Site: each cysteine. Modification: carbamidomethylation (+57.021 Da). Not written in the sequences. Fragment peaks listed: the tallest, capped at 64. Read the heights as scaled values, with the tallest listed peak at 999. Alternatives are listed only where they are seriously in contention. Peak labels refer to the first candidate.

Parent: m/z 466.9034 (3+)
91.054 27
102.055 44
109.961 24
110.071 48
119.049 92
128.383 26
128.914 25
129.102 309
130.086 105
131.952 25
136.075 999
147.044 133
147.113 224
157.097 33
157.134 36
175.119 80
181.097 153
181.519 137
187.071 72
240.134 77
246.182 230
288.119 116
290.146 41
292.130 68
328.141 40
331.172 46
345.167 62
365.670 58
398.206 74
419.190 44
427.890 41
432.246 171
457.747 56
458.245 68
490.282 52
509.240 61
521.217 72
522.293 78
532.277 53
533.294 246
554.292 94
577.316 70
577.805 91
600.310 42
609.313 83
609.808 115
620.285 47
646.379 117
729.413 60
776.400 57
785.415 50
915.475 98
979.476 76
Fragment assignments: 147.113: y1, 246.182: y2, 432.246: y4, 533.294: y5, 646.379: y6, 979.476: y9, 554.292: y10^2, 292.130: b2, 129.102: y1-18, 130.086: y1-17, 729.413: y7-64, 915.475: y9-64, 522.293: y10-64^2, 609.313: y11-18^2, 609.808: y11-17^2, 187.071: int. GE, 288.119: int. TGE, 102.055: imm(E), 136.075: imm(Y)
What it could be: {"YQKGEM[+15.9949]LTGEVK": 0.99}
PTMs: oxidation on M6
Intensity explained: 62%
Organism: Toxoplasma gondii

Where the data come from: Sampled organism(s): Toxoplasma gondii ME49. The sample: strain: ME49; extract: in-gel tryptic digest. Digestion of the proteins employed trypsin. MS instrument: Orbitrap Eclipse.